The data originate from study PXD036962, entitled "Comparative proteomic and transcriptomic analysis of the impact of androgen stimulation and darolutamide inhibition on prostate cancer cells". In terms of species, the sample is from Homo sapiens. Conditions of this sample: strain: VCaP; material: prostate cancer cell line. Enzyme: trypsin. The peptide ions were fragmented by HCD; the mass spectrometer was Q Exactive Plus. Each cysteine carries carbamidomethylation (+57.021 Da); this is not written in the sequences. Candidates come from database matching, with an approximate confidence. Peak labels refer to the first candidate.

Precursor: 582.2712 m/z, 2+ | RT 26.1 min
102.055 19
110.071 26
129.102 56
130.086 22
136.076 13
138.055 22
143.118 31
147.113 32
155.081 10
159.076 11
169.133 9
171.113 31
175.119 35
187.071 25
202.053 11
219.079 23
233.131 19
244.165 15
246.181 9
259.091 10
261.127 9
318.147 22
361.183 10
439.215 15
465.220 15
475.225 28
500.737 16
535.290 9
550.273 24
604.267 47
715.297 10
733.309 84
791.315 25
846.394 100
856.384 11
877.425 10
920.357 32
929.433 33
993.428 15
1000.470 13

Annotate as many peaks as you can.
m/z 846.394: y_7
m/z 733.309: y_6
m/z 604.267: y_5
m/z 175.119: y_1
m/z 929.433: y_8-64
m/z 143.118: a_2
m/z 171.113: b_2
m/z 475.225: y_4
m/z 187.071: internal-GE
m/z 550.273: prec-64^2
m/z 219.079: internal-AM[Oxidation]
m/z 318.147: b_3
m/z 233.131: internal-M[Oxidation]L-28
m/z 102.055: Imm-E
m/z 993.428: y_8
m/z 1000.470: y_9-64
m/z 159.076: internal-GE-28
m/z 715.297: y_6-18
m/z 259.091: internal-EE
m/z 361.183: y_3
m/z 261.127: internal-M[Oxidation]L

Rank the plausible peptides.
VAM[Oxidation]LEENGER
Match confidence: 99%

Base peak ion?
m/z 846.394 is assigned as y_7, that is, the last 7 residues (LEENGER), charge 1+.

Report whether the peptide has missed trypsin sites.
No site was missed.

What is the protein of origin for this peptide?
NudC domain-containing protein 3 (NUDCD3, Q8IVD9), residues 226 to 235.